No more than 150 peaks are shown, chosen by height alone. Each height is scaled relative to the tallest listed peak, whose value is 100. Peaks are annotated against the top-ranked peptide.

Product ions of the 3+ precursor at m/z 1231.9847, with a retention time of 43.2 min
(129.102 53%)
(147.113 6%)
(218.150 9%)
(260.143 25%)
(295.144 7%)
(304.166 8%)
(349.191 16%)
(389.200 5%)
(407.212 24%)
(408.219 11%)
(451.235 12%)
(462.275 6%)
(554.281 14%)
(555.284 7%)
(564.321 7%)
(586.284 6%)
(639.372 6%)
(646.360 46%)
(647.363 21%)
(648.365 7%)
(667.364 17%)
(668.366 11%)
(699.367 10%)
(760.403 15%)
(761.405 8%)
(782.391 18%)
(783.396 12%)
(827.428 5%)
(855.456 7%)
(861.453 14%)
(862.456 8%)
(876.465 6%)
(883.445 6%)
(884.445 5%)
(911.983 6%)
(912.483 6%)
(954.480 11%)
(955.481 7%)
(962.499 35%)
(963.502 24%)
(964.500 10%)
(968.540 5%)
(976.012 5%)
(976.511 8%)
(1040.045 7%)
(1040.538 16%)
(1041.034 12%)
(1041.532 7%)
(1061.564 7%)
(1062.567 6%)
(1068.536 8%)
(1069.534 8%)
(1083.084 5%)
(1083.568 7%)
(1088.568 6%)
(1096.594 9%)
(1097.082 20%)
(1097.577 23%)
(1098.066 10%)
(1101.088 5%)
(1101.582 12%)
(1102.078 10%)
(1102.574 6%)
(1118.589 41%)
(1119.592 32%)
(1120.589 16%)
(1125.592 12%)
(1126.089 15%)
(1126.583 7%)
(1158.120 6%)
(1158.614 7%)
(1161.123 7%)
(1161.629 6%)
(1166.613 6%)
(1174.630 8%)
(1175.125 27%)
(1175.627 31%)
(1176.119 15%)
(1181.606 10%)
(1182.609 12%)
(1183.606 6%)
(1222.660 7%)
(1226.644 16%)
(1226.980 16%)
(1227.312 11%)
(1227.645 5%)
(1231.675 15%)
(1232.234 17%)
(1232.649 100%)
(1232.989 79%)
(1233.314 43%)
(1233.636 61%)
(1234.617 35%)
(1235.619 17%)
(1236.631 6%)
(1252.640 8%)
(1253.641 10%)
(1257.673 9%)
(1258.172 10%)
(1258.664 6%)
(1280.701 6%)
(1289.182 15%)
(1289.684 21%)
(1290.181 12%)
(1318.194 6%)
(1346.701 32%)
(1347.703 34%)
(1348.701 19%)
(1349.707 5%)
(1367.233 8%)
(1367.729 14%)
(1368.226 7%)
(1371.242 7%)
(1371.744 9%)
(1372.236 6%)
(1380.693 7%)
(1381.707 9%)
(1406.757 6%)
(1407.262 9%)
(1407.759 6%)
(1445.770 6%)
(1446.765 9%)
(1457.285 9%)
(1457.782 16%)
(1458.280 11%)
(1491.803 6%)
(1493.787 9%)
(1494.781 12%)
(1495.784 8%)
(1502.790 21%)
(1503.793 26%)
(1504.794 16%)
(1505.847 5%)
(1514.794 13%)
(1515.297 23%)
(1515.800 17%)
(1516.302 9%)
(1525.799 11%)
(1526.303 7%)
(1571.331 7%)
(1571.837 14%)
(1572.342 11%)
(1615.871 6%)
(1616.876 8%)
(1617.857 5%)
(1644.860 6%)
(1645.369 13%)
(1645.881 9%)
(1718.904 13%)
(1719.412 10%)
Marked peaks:
y1-H2O	129.102
y1	147.113
y2	218.150
b2	260.143
int(FF)	295.144
y3	349.191
b3-H2O	389.200
b3	407.212
b3 isotope	408.219
y4	462.275
b4	554.281
b4 isotope	555.284
a5	639.372
y6	646.360
y6 isotope	647.363
y6 2nd isotope	648.365
b5	667.364
b5 isotope	668.366
y7	760.403
y7 isotope	761.405
b6	782.391
b6 isotope	783.396
y8	861.453
y8 isotope	862.456
b7	883.445
b7 isotope	884.445
b8	954.480
b8 isotope	955.481
y9	962.499
y9 isotope	963.502
y9 2nd isotope	964.500
b18++	1040.045
b18++ isotope	1040.538
b18++ 2nd isotope	1041.034
b18++ 3rd isotope	1041.532
y10	1061.564
y10 isotope	1062.567
y21++	1101.088
y21++ isotope	1101.582
y21++ 2nd isotope	1102.078
y21++ 3rd isotope	1102.574
y11	1118.589
y11 isotope	1119.592
y11 2nd isotope	1120.589
b21++	1174.630
b10	1181.606
b10 isotope	1182.609
b10 2nd isotope	1183.606
b22-NH3++	1222.660
b11	1252.640
b11 isotope	1253.641
y13	1346.701
y13 isotope	1347.703
y13 2nd isotope	1348.701
y13 3rd isotope	1349.707
b12	1380.693
b12 isotope	1381.707
y14	1445.770
y14 isotope	1446.765
b13	1493.787
b13 isotope	1494.781
b13 2nd isotope	1495.784
y15	1502.790
y15 isotope	1503.793
y15 2nd isotope	1504.794
y16	1615.871
y16 isotope	1616.876
Leading candidate: MKFFIDTANLAQIKEAQELGVLDGVTTNPSLMAK
Probability correct: 0.99
Modifications: none
Chemical formula: C164H269N41O51S2
Error: +4.5 ppm
Backbone bonds with an ion: 25 of 33
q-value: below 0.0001
Neutral mass: 3692.932 Da
Order not fixed by the main ion series: M1-K2, N9-L10, K14-E18, L22-D23, P29-S30

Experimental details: The study covers Cellulophaga lytica and Pseudosulfitobacter pseudonitzschiae. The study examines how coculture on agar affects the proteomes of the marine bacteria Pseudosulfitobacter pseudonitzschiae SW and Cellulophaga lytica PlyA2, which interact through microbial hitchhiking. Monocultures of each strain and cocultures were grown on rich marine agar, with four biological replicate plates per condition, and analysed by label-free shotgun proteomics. Sample details: material: cells from agar colonies; medium: RMAR agar (1.2% agar). Proteolysis was carried out with trypsin. Spectra were acquired by HCD fragmentation; the instrument was Orbitrap Exploris 480.